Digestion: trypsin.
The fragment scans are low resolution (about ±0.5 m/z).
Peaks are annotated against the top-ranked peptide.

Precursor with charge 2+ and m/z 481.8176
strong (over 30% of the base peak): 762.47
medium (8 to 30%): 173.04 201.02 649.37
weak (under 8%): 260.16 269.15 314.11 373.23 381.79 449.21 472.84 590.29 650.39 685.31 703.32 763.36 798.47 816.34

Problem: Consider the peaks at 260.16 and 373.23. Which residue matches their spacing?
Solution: They sit 113.07 apart, and that matches leucine or isoleucine (L/I) (residue mass 113.08).

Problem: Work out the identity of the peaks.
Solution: 260.16 y2 +LK, 373.23 y3 +L, 649.37 y5 +YL, 762.47 y6 +L, 381.79 y6 2+, 201.02 b2 +SL, 314.11 b3 +L, 590.29 b5 +YL, 703.32 b6 +L, 816.34 b7 +L, 685.31 b6-H2O, 798.47 b7-H2O, 173.04 a2, 472.84 p-H2O 2+, 650.39 y5 isotope, 763.36 y6 isotope

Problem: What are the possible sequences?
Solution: SLLYLLLK
Match probability: 99%